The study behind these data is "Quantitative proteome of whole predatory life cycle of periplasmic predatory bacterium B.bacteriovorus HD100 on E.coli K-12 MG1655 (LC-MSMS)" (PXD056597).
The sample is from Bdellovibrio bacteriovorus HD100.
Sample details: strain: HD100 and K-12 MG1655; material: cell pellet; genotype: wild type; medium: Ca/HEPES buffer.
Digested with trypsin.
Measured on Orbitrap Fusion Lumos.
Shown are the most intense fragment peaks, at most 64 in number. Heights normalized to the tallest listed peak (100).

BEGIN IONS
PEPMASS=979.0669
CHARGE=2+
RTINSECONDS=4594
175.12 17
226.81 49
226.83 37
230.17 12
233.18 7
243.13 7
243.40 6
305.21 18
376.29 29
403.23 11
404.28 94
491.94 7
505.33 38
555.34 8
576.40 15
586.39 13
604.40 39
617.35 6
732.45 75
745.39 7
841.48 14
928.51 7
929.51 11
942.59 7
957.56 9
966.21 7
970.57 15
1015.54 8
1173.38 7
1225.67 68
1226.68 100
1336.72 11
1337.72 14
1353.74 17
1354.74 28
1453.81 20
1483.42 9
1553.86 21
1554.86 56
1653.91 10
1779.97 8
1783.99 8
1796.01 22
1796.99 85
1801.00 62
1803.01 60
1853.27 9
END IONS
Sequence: [+304.2071]-VTVQPLSSPVLEVER
Estimated probability: 99%
Next best: nothing close
Modifications: a TMTpro tag on the N-terminus
Chemical formula: C81[13C]7H150N20[15N]2O27
Calculated mass: 1956.1216 Da
Intensity explained: 53%
Cleavages seen: 9 of 14
From protein: Ribosomal RNA small subunit methyltransferase G 1 (rsmG1, Q6MQY9)
Species: Bdellovibrio bacteriovorus
Peak assignments: y11 isotope 1226.68 | b1 404.28 | b4 732.45 | y11 1225.67 | b3 604.40 | b2 505.33 | a1 376.29 | y12 isotope 1354.74 | y14 1553.86 | whole tag 305.21 | y12 1353.74 | y1 175.12 | a3 576.40 | y7 841.48 | b3-H2O 586.39 | y3 403.23 | y9 1015.54 | b6 942.59 | y8 928.51 | int. LE 243.13